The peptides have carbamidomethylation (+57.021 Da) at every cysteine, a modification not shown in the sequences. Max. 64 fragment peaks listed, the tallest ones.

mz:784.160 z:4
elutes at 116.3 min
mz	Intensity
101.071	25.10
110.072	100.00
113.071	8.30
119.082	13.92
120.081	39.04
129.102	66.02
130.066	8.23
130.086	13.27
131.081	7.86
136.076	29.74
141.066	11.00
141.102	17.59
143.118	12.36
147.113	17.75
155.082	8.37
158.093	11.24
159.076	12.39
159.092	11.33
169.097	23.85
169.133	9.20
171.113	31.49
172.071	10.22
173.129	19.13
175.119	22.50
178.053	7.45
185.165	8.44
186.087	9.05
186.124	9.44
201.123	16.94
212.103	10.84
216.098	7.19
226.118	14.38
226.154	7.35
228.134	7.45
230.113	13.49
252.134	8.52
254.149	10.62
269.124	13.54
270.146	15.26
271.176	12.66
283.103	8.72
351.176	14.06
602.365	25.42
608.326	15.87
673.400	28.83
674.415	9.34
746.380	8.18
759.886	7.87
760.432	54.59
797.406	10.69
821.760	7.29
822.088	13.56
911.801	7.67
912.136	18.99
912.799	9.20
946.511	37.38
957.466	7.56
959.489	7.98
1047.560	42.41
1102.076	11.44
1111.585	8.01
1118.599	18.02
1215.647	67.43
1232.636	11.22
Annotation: 175.119 (y1 +R) | 602.365 (y6) | 673.400 (y7 +A) | 760.432 (y8 +S) | 946.511 (y9 +W) | 1047.560 (y10 +T) | 1118.599 (y11 +A) | 1215.647 (y12 +P) | 608.326 (y12++) | 797.406 (y16++) | 821.760 (y24+++) | 911.801 (y27+++ +GNV) | 171.113 (b2 +IG) | 959.489 (b19++) | 158.093 (y1-NH3) | 254.149 (b3-H2O) | 143.118 (a2) | 131.081 (int. GT-CO) | 141.066 (int. GT-H2O) | 141.102 (int. PA-CO) | 155.082 (int. PG) | 159.076 (int. GT) | 169.097 (int. PA) | 172.071 (int. GN) | 173.129 (int. IS-CO) | 186.087 (int. QG) | 201.123 (int. IS) | 212.103 (int. TQ-H2O) | 216.098 (int. SAG) | 226.118 (int. PQ) | 228.134 (int. GGI) | 230.113 (int. TQ) | 252.134 (int. PAT-H2O) | 270.146 (int. PAT) | 101.071 (imm Q) | 110.072 (imm H) | 120.081 (imm F) | 159.092 (imm W) | 822.088 (y24+++ 13C) | 912.136 (y27+++ 13C)
Likeliest peptide: IGTQGNVNFGGRPQLPGSHPATWSAGGIISR as its M+1 isotope - very likely
Molecular formula: C137H214N44O41
Share of listed intensity explained: 72%
Bonds covered: 12 of 30
Neutral mass: 3132.611 Da (M+1 peak)

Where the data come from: The sample under study is from Homo sapiens. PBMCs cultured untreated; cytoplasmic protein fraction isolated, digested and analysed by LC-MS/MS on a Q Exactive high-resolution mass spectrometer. The protein sample was treated with trypsin for digestion. Fragmentation = HCD.